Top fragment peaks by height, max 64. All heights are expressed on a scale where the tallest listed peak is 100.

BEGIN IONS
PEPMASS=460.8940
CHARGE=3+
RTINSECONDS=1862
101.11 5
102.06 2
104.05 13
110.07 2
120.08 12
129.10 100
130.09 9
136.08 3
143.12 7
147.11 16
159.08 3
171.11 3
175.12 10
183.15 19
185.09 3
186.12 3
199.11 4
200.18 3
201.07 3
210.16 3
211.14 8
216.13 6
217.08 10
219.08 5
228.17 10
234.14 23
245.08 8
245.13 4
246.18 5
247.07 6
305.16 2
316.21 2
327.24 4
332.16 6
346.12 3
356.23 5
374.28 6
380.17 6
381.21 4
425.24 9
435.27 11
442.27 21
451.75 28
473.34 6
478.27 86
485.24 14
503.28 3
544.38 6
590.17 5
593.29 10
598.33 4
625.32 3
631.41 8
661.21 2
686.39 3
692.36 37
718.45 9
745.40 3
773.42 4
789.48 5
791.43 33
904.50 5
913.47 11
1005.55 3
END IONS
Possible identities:
#1 MDETDASSAVKVK (99%)
PTMs: none
Elemental formula: C56H97N15O23S
Monoisotopic mass: 1379.6602 Da
Error: -0.1 ppm
Matched intensity: 32%
Cleavages seen: 11 of 12
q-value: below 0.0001
Species: Mus musculus
Neutral mass: 1379.660 Da
Fragment matches: 129.10 (y1-H2O), 147.11 (y1), 104.05 (imm. M), 130.09 (y1-NH3), 718.45 (y7), 631.41 (y6), 473.34 (y4), 247.07 (b2), 544.38 (y5), 374.28 (y3), 101.11 (imm. K), 246.18 (y2), 219.08 (a2), 789.48 (y8), 1005.55 (y10), 625.32 (y12²⁺), 503.28 (y10²⁺), 316.21 (y6²⁺), 102.06 (imm. E)
Further peaks fit a co-eluting peptide: KVVDPFSK/2 at m/z 460.27, with 228.17 (b2), 234.14 (y2), 327.24 (b3), 381.21 (y3), 442.27 (b4), 478.27 (y4), 593.29 (y5), 686.39 (b6), 692.36 (y6), 773.42 (b7), 791.43 (y7)

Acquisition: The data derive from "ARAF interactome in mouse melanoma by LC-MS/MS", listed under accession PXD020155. The specimen is from Mus musculus. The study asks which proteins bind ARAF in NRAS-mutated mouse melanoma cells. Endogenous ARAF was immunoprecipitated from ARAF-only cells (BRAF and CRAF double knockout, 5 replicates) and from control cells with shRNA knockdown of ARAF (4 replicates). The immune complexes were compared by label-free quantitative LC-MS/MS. Experimental condition: strain: NRAS-mutated mouse melanoma cells; material: cultured melanoma cells; medium: HAM F-12 with 10% fetal bovine serum; extract: anti-ARAF immunoprecipitation, on-bead tryptic digest. The protease used was trypsin. MS2 spectra: HCD, acquired on Q Exactive HF-X.